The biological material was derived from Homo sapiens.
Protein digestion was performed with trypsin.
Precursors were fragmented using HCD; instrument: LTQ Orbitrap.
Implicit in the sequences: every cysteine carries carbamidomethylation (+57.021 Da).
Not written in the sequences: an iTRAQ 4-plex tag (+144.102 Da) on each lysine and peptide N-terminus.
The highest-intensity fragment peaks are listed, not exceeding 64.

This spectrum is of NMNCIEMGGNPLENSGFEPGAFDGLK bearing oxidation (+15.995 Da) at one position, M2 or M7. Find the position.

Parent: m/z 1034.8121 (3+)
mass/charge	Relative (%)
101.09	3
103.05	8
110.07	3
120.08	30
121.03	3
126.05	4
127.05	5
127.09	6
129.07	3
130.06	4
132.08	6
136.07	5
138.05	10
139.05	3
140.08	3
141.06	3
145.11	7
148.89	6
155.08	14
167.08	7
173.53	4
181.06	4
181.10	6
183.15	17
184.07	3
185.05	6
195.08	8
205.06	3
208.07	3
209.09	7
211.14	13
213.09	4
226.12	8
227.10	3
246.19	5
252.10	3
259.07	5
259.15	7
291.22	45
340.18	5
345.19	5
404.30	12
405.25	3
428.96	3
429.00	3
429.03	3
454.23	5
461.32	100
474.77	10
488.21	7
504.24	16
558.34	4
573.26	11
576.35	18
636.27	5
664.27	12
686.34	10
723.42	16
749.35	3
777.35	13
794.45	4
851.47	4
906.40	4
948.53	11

The site of modification is M7; the peptide is NMNCIEM[+15.9949]GGNPLENSGFEPGAFDGLK. Modification at M7 explains b3+ at 504.24, b4+ at 664.27 and b5+ at 777.35; modification at M2 does not.

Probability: 99%
Ions assigned:
- 120.08: imm F
- 127.09: int(PG-CO)
- 129.07: int(GA)
- 145.11: cleaved tag
- 155.08: int(PG)
- 183.15: int(PL-CO)
- 205.06: int(M[+15.9949]G)
- 209.09: int(EP-H2O)
- 211.14: int(PL)
- 226.12: int(PGA)
- 227.10: int(EP)
- 259.15: b1+
- 291.22: y1+
- 340.18: int(PLE)
- 404.30: y2+
- 454.23: int(NPLE)
- 461.32: y3+
- 474.77: y8++
- 488.21: int(PGAFD)
- 504.24: b3+
- 558.34: y4-H2O+
- 576.35: y4+
- 636.27: a4+
- 664.27: b4+
- 723.42: y5+
- 749.35: a5+
- 777.35: b5+
- 794.45: y6+
- 851.47: y7+
- 906.40: b6+
- 948.53: y8+